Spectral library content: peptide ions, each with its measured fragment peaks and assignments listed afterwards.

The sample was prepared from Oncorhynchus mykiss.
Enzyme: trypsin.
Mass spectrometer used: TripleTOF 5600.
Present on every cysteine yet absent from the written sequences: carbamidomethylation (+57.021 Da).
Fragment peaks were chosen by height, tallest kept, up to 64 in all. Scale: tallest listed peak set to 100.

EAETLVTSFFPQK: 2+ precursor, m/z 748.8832
201.092; 15 [b2]
211.118; 6
213.088; 17
213.152; 6
217.084; 6
226.120; 26 [int PQ]
231.093; 6
235.149; 6
244.164; 9
257.157; 9
258.141; 17 [y2-NH3]
284.122; 21
312.118; 9 [b3-H2O]
318.144; 12
330.135; 17 [b3]
355.193; 12 [y3-NH3]
372.225; 100 [y3]
395.155; 30
413.172; 15 [b4-H2O]
415.236; 14
431.179; 12 [b4]
508.240; 23
519.302; 23 [y4]
526.259; 18 [b5-H2O]
526.295; 9
544.239; 15
582.293; 12
625.299; 9
627.395; 12
642.418; 12
653.398; 12
666.367; 10 [y5]
753.406; 29 [y6]
765.360; 6
766.414; 6
818.441; 12
854.444; 91 [y7]
856.451; 14
885.393; 6
936.506; 12 [y8-NH3]
953.516; 62 [y8]
954.504; 18
980.432; 6
987.467; 6
1066.613; 12 [y9]
1067.599; 9
1090.479; 6
1099.595; 6
1167.582; 9
1167.654; 20 [y10]
1199.650; 6
1212.590; 6
1239.115; 6
1283.700; 6
1296.666; 12 [y11]
1304.722; 6
1307.637; 6
1324.643; 6
1493.719; 3
Confidence in the match: high

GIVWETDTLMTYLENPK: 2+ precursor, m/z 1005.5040
215.138; 20
216.105; 12
217.077; 12
243.127; 18
244.170; 32 [y2]
255.138; 12
258.159; 13
265.119; 18
270.182; 17 [b3]
286.153; 42
288.207; 14
299.104; 18
316.135; 36
318.136; 12
326.180; 12
328.103; 16
328.185; 16
330.163; 14
341.186; 34 [y3-NH3]
353.182; 12
358.206; 38 [y3]
371.230; 12
378.147; 24
399.231; 20
413.217; 16
415.201; 14
447.169; 14 [int ETDT]
447.223; 14
452.211; 12
456.260; 17 [b4]
461.222; 14
487.247; 29 [y4]
492.208; 14
497.205; 12
498.222; 16
507.255; 14
562.261; 14
585.284; 13
600.327; 38 [y5]
619.245; 14
621.248; 13
638.283; 14
686.362; 17 [b6]
734.338; 18
763.393; 35 [y6]
805.443; 32
833.405; 23
864.448; 68 [y7]
918.525; 12
932.462; 20
995.479; 65 [y8]
996.504; 18 [precursor-H2O^2]
1015.578; 100
1108.568; 22 [y9]
1109.590; 24
1129.628; 44
1209.625; 35 [y10]
1299.730; 30
1300.704; 16
1324.658; 44 [y11]
1370.775; 16
1407.701; 14 [y12-H2O]
1425.680; 58 [y12]
1467.793; 14
Confidence in the match: high

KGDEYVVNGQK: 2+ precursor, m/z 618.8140
257.166; 4
258.146; 3 [y2-NH3]
271.140; 3 [int VNG]
275.173; 4 [y2]
281.067; 3
282.122; 3
283.100; 3
284.129; 4 [b3-NH3]
301.160; 7
302.100; 6
332.188; 8 [y3]
377.194; 4
412.182; 7 [b4-H2O]
429.214; 7 [y4-NH3]
430.190; 6 [b4]
446.229; 6 [y4]
465.156; 4 [int GDEY]
511.264; 4
528.283; 6 [y5-NH3]
545.301; 11 [y5]
593.255; 10 [b5]
609.804; 8 [precursor-H2O^2]
610.303; 19 [precursor-NH3^2]
644.359; 10 [y6]
664.327; 6 [a6]
676.279; 3
692.334; 14 [b6]
746.365; 4
763.405; 6
773.391; 3 [b7-H2O]
774.364; 3 [b7-NH3]
777.372; 3
791.380; 6 [b7]
791.440; 3
807.417; 4 [y7]
905.403; 3
919.488; 6
945.412; 4 [b9-NH3]
962.430; 1
962.497; 4
1051.522; 3 [y9]
1073.532; 3
1091.474; 3 [y10-NH3]
1092.459; 4
1108.550; 18
1177.628; 1
1236.619; 100 [precursor]
Confidence in the match: high

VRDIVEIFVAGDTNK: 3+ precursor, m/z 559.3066
201.125; 3
202.157; 1
208.110; 1
214.119; 3
215.138; 6
216.102; 1
219.149; 6
226.118; 2
233.170; 4
244.093; 3 [int AGD]
247.137; 6
256.096; 3
261.155; 6 [y2]
298.207; 3
327.133; 3
343.161; 3 [int VAGD]
362.207; 10 [y3]
371.215; 4
413.249; 3 [b7^2]
459.184; 3
477.239; 7 [y4]
484.285; 6 [b4]
486.786; 4 [b8^2]
487.279; 3
499.207; 3
534.252; 47 [y5]
555.350; 4
583.360; 13 [b5]
588.257; 3 [y6-NH3]
605.290; 66 [y6]
644.308; 3
684.401; 12 [a6]
704.352; 38 [y7]
705.366; 5
712.397; 100 [b6]
790.375; 3
791.372; 6
797.497; 11
824.482; 3
825.480; 60 [b7]
826.493; 10
829.463; 3
851.429; 21 [y8]
859.449; 3
859.509; 3
895.349; 3
902.499; 2
904.457; 4
944.556; 13 [a8]
958.576; 2
964.503; 2 [y9]
972.557; 55 [b8]
973.420; 2
1017.514; 1
1018.490; 1
1042.456; 2
1043.593; 3
1049.540; 1
1093.514; 1
1095.541; 2
1142.648; 1 [b10]
1157.452; 4
Confidence in the match: high

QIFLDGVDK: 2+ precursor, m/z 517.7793
201.122; 7
204.134; 5
214.156; 21 [a2]
224.141; 7 [b2-H2O]
225.099; 4
225.125; 3 [b2-NH3]
226.116; 7
228.101; 4
229.115; 5
233.164; 10 [int IF-CO]
242.151; 6 [b2]
244.133; 5 [y2-H2O]
261.161; 7 [int IF]
262.138; 19 [y2]
272.120; 3
286.140; 4 [int LDG]
340.132; 4
342.199; 3
351.203; 10
361.212; 5 [y3]
371.207; 8 [b3-H2O]
372.194; 11 [b3-NH3]
376.186; 3 [int FLD]
387.144; 6
397.207; 7 [y7^2]
418.228; 31 [y4]
430.275; 8
433.207; 4 [int FLDG]
457.281; 3
466.242; 4
478.168; 4
485.278; 5 [b4-NH3]
496.181; 12
500.249; 4
501.315; 15
504.275; 4
508.775; 69 [precursor-H2O^2]
514.185; 6
532.284; 3
533.255; 66 [y5]
581.265; 13
591.257; 4
599.321; 9 [b5-H2O]
609.261; 12
627.268; 21
644.382; 3
646.341; 47 [y6]
652.294; 10
656.335; 10 [b6-H2O]
687.391; 11
688.397; 14
694.353; 10
739.321; 15
755.414; 4 [b7-H2O]
775.394; 3 [y7-H2O]
788.433; 3
789.446; 7
793.412; 100 [y7]
807.446; 16
810.360; 14
822.384; 3
859.480; 5
870.446; 7 [b8-H2O]
906.492; 4 [y8]
Confidence in the match: high

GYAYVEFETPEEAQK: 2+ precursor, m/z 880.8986
219.152; 66
221.090; 33 [b2]
235.147; 33
237.131; 33
240.136; 33
244.088; 33
247.105; 33
247.139; 49
258.151; 33
261.156; 33
292.128; 66 [b3]
346.166; 33
346.206; 16 [y3]
403.163; 33
444.199; 33
452.187; 33
475.251; 33 [y4]
475.298; 16
539.227; 33
564.254; 33
580.172; 33
632.659; 33
638.291; 33
673.327; 33
678.216; 33
696.313; 33
701.354; 83 [y6]
703.301; 49
767.815; 33
802.392; 100 [y7]
851.306; 33
863.457; 49
868.373; 33
890.346; 33
890.409; 33
906.392; 33
913.469; 33
931.418; 66 [y8]
957.469; 33
1002.337; 33
1008.418; 33
1061.560; 33
1078.518; 33 [y9]
1152.610; 33
1157.434; 16
1157.504; 33 [b10]
1207.563; 83 [y10]
1267.541; 33
1286.486; 33
1306.630; 33 [y11]
1331.521; 33
1401.545; 20
1496.588; 17
Confidence in the match: high